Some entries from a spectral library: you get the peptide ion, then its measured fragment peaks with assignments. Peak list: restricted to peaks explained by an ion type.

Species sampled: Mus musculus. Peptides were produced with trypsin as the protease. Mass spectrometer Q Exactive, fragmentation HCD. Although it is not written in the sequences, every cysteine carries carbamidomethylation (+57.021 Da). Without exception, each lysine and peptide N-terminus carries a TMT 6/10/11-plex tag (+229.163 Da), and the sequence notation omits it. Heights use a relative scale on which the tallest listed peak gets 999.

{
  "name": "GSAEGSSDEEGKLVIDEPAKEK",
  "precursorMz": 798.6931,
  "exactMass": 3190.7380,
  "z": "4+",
  "mz": [230.170, 287.192, 374.224, 376.276, 445.261, 505.319, 515.838, 571.353, 574.304, 580.359, 631.325, 637.873, 672.090, 694.416, 718.359, 758.118, 794.443, 794.691, 796.895, 853.437, 902.970, 920.417, 1017.027, 1030.667, 1049.457, 1081.551, 1178.506],
  "I": [999, 108, 129, 338, 120, 156, 931, 384, 228, 678, 80, 103, 161, 85, 81, 125, 87, 91, 206, 255, 191, 422, 415, 192, 113, 110, 101],
  "assignment": ["intact tag", "b1", "b2", "y1", "b3", "y2", "y5 2+", "y6-H2O 2+", "b4", "y6 2+", "b5", "y7 2+", "y12 3+", "y8 2+", "b6", "y14 3+", "prec-NH3 4+", "prec-NH3 4+ M+1", "b12 2+", "b13 2+", "b14 2+", "b8", "b16 2+", "y5", "b9", "b17 2+", "b10"]
}
Confidence: secure, 99%